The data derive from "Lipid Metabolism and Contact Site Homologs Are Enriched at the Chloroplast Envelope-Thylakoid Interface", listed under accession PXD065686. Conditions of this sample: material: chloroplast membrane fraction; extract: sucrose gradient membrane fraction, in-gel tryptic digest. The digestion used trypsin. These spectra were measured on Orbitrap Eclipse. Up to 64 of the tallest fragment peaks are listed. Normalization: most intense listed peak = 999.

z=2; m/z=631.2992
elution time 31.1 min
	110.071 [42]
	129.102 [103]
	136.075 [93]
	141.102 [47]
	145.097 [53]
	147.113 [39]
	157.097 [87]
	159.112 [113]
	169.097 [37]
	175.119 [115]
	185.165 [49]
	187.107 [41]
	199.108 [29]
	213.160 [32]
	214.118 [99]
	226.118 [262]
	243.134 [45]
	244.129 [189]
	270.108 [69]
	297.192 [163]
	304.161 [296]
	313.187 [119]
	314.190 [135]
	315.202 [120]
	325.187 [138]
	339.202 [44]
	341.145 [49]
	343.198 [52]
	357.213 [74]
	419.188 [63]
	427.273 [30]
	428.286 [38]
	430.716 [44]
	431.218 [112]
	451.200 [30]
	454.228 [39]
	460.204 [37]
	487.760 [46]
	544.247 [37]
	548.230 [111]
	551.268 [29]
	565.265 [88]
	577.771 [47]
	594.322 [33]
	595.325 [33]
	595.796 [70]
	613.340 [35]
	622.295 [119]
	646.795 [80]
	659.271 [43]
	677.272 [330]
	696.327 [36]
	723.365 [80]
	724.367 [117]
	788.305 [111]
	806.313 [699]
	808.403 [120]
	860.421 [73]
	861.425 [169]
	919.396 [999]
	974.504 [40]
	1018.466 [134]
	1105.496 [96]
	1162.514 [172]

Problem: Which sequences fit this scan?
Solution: VGSVLEEEDER
Reliability: firm

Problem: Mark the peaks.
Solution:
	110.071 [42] [n/a]
	129.102 [103] [a2]
	136.075 [93] [n/a]
	141.102 [47] [n/a]
	145.097 [53] [n/a]
	147.113 [39] [n/a]
	157.097 [87] [b2]
	159.112 [113] [internal-SV-CO]
	169.097 [37] [internal-SV-H2O]
	175.119 [115] [y1]
	185.165 [49] [internal-VL-CO]
	187.107 [41] [internal-SV]
	199.108 [29] [n/a]
	213.160 [32] [internal-VL]
	214.118 [99] [n/a]
	226.118 [262] [b3-H2O]
	243.134 [45] [internal-LE]
	244.129 [189] [b3]
	270.108 [69] [n/a]
	297.192 [163] [n/a]
	304.161 [296] [y2]
	313.187 [119] [n/a]
	314.190 [135] [n/a]
	315.202 [120] [a4]
	325.187 [138] [b4-H2O]
	339.202 [44] [n/a]
	341.145 [49] [n/a]
	343.198 [52] [b4]
	357.213 [74] [internal-GSVL]
	419.188 [63] [y3]
	427.273 [30] [n/a]
	428.286 [38] [n/a]
	430.716 [44] [n/a]
	431.218 [112] [n/a]
	451.200 [30] [y7-H2O²⁺]
	454.228 [39] [n/a]
	460.204 [37] [y7²⁺]
	487.760 [46] [n/a]
	544.247 [37] [y9-H2O²⁺]
	548.230 [111] [y4]
	551.268 [29] [n/a]
	565.265 [88] [n/a]
	577.771 [47] [n/a]
	594.322 [33] [n/a]
	595.325 [33] [n/a]
	595.796 [70] [n/a]
	613.340 [35] [n/a]
	622.295 [119] [precursor-H2O²⁺]
	646.795 [80] [n/a]
	659.271 [43] [n/a]
	677.272 [330] [y5]
	696.327 [36] [n/a]
	723.365 [80] [n/a]
	724.367 [117] [n/a]
	788.305 [111] [y6-H2O]
	806.313 [699] [y6]
	808.403 [120] [n/a]
	860.421 [73] [n/a]
	861.425 [169] [n/a]
	919.396 [999] [y7]
	974.504 [40] [n/a]
	1018.466 [134] [y8]
	1105.496 [96] [y9]
	1162.514 [172] [y10]

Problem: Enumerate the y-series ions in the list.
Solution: y1, y2, y3, y4, y5, y6, y7, y8, y9 and y10.

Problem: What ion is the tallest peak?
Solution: The ion y7 accounts for m/z 919.396: the last 7 residues (LEEEDER), charge 1+.

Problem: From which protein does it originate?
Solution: Zinc protease PQQL-like (KIW84_070554, A0A9D4VG01, Pisum sativum), residues 69 to 79.

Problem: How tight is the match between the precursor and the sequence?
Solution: Calculated m/z 631.2990 implies an error of +0.4 ppm.